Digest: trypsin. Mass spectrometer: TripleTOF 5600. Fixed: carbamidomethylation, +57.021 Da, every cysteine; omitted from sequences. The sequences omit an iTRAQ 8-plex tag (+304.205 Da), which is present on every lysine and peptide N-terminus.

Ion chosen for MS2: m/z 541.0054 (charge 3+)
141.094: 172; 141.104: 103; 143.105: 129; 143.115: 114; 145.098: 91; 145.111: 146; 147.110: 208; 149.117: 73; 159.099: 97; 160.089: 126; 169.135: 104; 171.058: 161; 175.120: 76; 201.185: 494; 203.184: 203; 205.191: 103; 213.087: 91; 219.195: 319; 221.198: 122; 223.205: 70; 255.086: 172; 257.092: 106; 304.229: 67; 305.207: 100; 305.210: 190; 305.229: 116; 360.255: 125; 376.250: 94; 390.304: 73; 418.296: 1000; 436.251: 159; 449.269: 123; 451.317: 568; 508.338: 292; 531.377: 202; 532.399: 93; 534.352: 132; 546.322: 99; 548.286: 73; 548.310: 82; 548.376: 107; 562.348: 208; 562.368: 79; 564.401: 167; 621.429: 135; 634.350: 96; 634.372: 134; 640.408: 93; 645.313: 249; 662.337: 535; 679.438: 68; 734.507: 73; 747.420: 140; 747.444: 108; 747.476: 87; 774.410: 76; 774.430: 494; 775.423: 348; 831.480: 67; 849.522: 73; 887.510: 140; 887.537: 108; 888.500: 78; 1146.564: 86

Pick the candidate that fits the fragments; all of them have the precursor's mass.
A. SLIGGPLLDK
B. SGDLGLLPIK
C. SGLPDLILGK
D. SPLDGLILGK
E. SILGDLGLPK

C, SGLPDLILGK. Count of matched b and y ions: 2 for A, 3 for B, 8 for C, 6 for D and 2 for E.

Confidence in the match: confident, 99%
Labelled peaks:
451.317: y(1)
508.338: y(2)
621.429: y(3)
734.507: y(4)
449.269: b(2)
562.348: b(3)
774.430: b(5)
887.510: b(6)
534.352: a(3)
305.210: intact tag